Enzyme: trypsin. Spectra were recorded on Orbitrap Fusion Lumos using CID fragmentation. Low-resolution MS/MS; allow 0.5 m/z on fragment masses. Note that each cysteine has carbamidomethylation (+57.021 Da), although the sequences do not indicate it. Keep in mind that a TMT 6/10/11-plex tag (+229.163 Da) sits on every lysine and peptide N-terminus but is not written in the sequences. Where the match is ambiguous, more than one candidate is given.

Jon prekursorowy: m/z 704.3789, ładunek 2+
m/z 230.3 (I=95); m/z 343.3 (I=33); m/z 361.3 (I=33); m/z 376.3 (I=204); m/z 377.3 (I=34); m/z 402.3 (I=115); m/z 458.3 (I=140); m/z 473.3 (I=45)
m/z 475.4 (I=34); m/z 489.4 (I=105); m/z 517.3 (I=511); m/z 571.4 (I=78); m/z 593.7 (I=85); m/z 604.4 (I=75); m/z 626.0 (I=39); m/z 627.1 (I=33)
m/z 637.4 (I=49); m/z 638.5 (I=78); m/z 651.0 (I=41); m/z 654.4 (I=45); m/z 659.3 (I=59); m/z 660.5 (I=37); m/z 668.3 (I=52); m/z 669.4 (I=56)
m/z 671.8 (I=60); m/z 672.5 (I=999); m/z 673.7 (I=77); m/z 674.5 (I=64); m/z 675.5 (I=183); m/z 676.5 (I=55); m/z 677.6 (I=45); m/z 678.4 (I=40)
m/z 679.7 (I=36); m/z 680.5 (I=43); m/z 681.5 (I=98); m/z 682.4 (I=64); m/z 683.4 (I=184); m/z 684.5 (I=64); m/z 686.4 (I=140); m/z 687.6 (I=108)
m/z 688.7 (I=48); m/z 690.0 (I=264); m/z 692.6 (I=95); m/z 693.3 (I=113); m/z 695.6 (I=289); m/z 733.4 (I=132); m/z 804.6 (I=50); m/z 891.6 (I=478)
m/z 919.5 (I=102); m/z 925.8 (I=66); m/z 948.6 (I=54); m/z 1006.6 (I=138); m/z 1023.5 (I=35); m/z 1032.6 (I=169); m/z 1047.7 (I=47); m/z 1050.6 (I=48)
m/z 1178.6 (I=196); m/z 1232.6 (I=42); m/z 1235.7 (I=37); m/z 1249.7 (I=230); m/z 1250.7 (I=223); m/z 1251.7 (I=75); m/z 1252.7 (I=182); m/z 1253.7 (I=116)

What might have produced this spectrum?
GDDSEWLK 99%

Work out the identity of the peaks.
y1 376.3 | y1 isotope 377.3 | b2 402.3 | y2 489.4 | b3 517.3 | b4 604.4 | y3 675.5 | y3 isotope 676.5 | precursor-H2O 2+ 695.6 | b5 733.4 | y4 804.6 | y5 891.6 | b6 919.5 | y6 1006.6 | b7 1032.6

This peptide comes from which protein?
Cytoskeleton-associated protein 5 (CKAP5, Q14008), residues 2 to 9.

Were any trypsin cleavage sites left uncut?
No site was missed.

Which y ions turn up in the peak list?
y1, y2, y3, y4, y5 and y6.